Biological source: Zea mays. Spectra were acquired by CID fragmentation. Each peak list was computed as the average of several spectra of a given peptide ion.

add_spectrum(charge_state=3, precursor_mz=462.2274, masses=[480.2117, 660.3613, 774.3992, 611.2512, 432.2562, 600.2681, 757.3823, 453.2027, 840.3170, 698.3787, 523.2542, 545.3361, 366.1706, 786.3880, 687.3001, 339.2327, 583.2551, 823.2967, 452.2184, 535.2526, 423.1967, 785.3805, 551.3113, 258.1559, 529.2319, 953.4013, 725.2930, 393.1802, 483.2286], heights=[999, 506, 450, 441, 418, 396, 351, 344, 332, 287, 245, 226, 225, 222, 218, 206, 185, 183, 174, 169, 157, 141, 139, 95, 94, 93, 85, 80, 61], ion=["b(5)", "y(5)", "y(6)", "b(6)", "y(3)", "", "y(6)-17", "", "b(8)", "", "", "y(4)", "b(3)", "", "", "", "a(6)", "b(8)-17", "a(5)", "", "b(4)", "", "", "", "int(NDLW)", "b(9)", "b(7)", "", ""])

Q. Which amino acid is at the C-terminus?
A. That is lysine (K).

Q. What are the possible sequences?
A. DHLGGMNDLWVK
Reliability: 99%